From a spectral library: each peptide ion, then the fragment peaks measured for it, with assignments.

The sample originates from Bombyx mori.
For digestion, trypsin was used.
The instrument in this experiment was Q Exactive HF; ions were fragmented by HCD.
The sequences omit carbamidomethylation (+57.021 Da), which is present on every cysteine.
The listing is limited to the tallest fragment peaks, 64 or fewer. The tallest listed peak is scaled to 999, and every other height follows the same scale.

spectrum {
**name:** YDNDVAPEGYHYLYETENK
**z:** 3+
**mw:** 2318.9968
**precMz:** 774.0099
       idx        m/z     Height assignment
===========================================
         1    120.081         47
         2    129.103        217     y1-H2O
         3    130.087         50     y1-NH3
         4    136.076        999 immonium Y
         5    141.103         29
         6    143.118         59
         7    147.113         73         y1
         8    175.119         30
         9    187.108         37
        10    202.083         29  int DN-CO
        11    207.114         42
        12    226.119         56
        13    227.103         42     int PE
        14    230.078        140     int DN
        15    233.093        115
        16    244.130         47     y2-NH3
        17    251.103        168         a2
        18    261.157        144         y2
        19    279.098        225         b2
        20    284.125         47    int PEG
        21    329.146         88    int NDV
        22    345.105        102    int DND
        23    393.142         50         b3
        24    399.152         36
        25    419.193         28
        26    427.147         28
        27    444.174         35   int DNDV
        28    490.159         28     b4-H2O
        29    491.140         34     b4-NH3
        30    491.247         65         y4
        31    508.169        156         b4
        32    562.216         51
        33    579.247         39         a5
        34    584.247         34  int PEGYH
        35    607.237         60         b5
        36    620.290         34         y5
        37    678.274         33         b6
        38    708.827         27      y11^2
        39    709.329         53
        40    715.355         28
        41    732.382         56
        42    747.311         38 int PEGYHY
        43    768.339         43 prec-NH3^3
        44    768.669         93 prec-NH3^3+i
        45    783.354         62         y6
        46    813.370         30
        47    821.875        195      y13^2
        48    822.376        563
        49    848.890         43
        50    857.394        191      y14^2
        51    857.895        588
        52    860.396         36
        53    896.440         48         y7
        54    906.929         42      y15^2
        55    907.430        168
        56    964.944         93
        57   1021.965        187
        58   1059.503         56         y8
        59   1060.505         63       y8+i
        60   1079.478         83
        61   1084.964         28
        62   1196.561         39         y9
        63   1197.565         50       y9+i
        64   1643.746         50
}
Assignment confidence: near certain, 99%

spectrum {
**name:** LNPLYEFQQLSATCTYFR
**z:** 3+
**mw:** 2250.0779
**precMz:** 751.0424
       idx        m/z     Height assignment
===========================================
         1    120.081        654 immonium F
         2    129.066         88
         3    129.103        177
         4    133.043         54 immonium C(cam)
         5    136.076        347 immonium Y
         6    143.118         80
         7    147.113         53
         8    159.077         50     int SA
         9    159.092         64
        10    173.129         74  int LS-CO
        11    175.119        184         y1
        12    183.113        205 int LS-H2O
        13    183.150        196  int PL-CO
        14    197.129         51
        15    199.181         46
        16    200.140         97         a2
        17    201.124         83     int LS
        18    211.108        136     b2-NH3
        19    211.145        156     int PL
        20    228.135        428         b2
        21    240.099         91
        22    242.151         46     int QL
        23    257.125         53     int QQ
        24    258.109         65
        25    274.123         47
        26    276.135        111     int FQ
        27    293.114         83     int YE
        28    322.188         89         y2
        29    325.188        106         b3
        30    374.209         97    int PLY
        31    387.169         62
        32    404.195         54    int FQQ
        33    410.277         51         a4
        34    438.272        106         b4
        35    453.723         48
        36    485.251         79         y3
        37    503.254        172   int PLYE
        38    584.310         54     b5-NH3
        39    586.301        173         y4
        40    601.337        122         b5
        41    650.318         86  int PLYEF
        42    667.349         55
        43    669.322         81
        44    713.354         47     b6-NH3
        45    730.380        156         b6
        46    746.329        264         y5
        47    778.381        115 int PLYEFQ
        48    806.448         57
        49    847.378        401         y6
        50    877.446         63         b7
        51    906.438        153
        52    918.415        378         y7
        53    933.818         61
        54    987.436        137     y8-H2O
        55   1003.475         61  y16-H2O^2
        56   1005.446        999         y8
        57   1012.485        156      y16^2
        58   1019.527         63
        59   1100.521         57     y9-H2O
        60   1118.533        334         y9
        61   1133.564        115         b9
        62   1246.590        170        y10
        63   1369.620         53
        64   1374.648         46        y11
}
Assignment confidence: near certain, 99%